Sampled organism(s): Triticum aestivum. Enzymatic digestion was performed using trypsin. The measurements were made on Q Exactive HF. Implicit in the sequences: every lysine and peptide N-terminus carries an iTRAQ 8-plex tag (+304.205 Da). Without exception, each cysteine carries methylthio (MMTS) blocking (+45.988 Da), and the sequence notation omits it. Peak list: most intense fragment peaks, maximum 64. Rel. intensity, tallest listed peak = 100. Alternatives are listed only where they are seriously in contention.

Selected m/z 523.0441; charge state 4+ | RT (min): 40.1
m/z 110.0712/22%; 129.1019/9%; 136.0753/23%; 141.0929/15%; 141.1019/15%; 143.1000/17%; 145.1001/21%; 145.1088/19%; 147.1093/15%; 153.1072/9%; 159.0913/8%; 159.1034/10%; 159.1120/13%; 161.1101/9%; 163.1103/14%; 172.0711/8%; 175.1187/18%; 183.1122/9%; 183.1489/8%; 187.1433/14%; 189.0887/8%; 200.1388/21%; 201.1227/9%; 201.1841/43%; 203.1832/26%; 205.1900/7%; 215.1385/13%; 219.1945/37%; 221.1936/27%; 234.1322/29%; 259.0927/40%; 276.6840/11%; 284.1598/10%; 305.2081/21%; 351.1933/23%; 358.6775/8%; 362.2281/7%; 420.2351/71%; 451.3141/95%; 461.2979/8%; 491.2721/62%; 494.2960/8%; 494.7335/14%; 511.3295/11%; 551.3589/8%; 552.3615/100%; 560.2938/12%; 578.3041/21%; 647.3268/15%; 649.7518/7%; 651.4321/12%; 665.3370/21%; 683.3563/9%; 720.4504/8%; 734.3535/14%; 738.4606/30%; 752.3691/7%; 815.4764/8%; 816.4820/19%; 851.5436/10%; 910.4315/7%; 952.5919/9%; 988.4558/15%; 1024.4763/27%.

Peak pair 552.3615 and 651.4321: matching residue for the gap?
The step is 99.0706; valine (V) has residue mass 99.0684 and matches it.

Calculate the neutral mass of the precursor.
The expression (m/z − 1.00728) × 4 evaluates to 2088.147 Da.

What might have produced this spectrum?
N[Deamidated]ASSSTGNITLSVTK
Conf.: 0.99

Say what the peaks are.
172.0711 → internal-GN
183.1122 → internal-LS-H2O
187.1433 → internal-IT-CO
201.1227 → internal-LS
215.1385 → internal-IT
276.6840 → y2^2+
305.2081 → whole tag
420.2351 → b1
451.3141 → y1
491.2721 → b2
552.3615 → y2
560.2938 → b3-H2O
578.3041 → b3
647.3268 → b4-H2O
651.4321 → y3
665.3370 → b4
720.4504 → y4-H2O
734.3535 → b5-H2O
738.4606 → y4
752.3691 → b5
851.5436 → y5
910.4315 → b7
952.5919 → y6
1024.4763 → b8